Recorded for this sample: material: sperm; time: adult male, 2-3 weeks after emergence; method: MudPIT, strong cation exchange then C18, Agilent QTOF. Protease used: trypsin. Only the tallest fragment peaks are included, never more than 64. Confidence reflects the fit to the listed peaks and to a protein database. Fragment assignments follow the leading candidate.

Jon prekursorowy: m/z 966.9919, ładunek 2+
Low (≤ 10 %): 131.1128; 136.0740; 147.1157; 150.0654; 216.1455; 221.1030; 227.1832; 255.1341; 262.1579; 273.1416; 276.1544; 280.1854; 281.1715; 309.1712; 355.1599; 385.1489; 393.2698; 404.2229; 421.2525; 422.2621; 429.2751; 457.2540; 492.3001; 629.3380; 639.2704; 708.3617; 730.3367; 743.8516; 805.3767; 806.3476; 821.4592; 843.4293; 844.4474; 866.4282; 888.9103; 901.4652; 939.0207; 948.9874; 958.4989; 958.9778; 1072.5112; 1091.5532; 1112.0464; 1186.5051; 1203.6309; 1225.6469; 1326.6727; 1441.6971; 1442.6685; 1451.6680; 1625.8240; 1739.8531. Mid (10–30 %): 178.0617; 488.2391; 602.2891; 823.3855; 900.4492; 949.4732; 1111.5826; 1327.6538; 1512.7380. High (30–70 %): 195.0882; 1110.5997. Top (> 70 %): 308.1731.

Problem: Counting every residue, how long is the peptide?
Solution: The peptide is 18 residues long.

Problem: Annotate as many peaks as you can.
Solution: 308.17 is b3+; 195.09 is b2+; 1110.60 is y10+; 1512.74 is y14+; 488.24 is y4+; 900.45 is y8+; 602.29 is y5+; 823.39 is b8+; 492.30 is b5+; 730.34 is y6+; 958.50 is precursor-NH3++; 1625.82 is y15+; 421.25 is b4+; 708.36 is b7+; 901.47 is y8+ M+1; 1326.67 is y12+; 280.19 is a3+; 309.17 is b3+ M+1; 805.38 is b8-H2O+; 262.16 is y2+; 1203.63 is b12+; 1441.70 is y13+; 1225.65 is y11+; 1072.51 is b11-H2O+; 843.43 is y7+

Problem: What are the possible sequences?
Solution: GHLIADTDPLGIQNPESR (99%)

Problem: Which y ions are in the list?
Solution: y2, y4, y5, y6, y7, y8, y10, y11, y12, y13, y14 and y15.